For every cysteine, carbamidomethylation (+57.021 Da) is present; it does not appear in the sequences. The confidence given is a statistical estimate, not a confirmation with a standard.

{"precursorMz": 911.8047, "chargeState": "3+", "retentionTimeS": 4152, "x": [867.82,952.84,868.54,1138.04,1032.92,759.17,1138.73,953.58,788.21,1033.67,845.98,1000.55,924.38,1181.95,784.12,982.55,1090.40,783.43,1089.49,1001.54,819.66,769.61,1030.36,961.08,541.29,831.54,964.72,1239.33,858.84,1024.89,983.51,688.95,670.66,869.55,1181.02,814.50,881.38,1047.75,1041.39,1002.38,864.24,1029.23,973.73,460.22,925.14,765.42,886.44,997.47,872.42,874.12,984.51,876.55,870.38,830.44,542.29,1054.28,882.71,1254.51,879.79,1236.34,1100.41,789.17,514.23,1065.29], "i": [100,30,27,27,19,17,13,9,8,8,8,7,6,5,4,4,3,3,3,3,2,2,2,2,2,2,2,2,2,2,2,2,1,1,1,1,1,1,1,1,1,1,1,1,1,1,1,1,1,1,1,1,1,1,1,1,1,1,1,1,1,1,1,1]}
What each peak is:
* 783.43 = y(15) 2+
* 867.82 = y(17) 2+ +PA
* 924.38 = y(18) 2+ +I
* 952.84 = y(19) 2+ +G
* 1032.92 = y(20) 2+ +C
* 1089.49 = y(21) 2+ +L
* 1138.04 = y(22) 2+ +P
* 759.17 = y(22) 3+
* 788.21 = y(23) 3+ +S
* 1000.55 = b(10)
* 982.55 = b(10)-H2O
* 983.51 = b(10)-H2O iso1
* 1001.54 = b(10) iso1
ID: ADADSPLCGIPAPQGISSLTSAVPRPR [probable, 90%]
Formula: C116H193N35O39S
Error: +0.3 ppm
Share of listed intensity explained: 63%
Bond coverage: 8 of 26
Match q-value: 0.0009
From protein: Rho GTPase-activating protein 33 (Arhgap33, Q80YF9)
Protein's organism: Mus musculus
Order taken from the database: A1-D4, P11-A12, P13-R27

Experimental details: The study's record names Mus musculus and Rattus norvegicus. Recorded for this sample: material: brain membrane fraction; treatment: affinity purification with anti-NRX1A; method: Orbitrap Elite, CID top10. Cleaved with trypsin. The technique used to fragment the peptides was CID. Fragment tolerance: 0.5 m/z.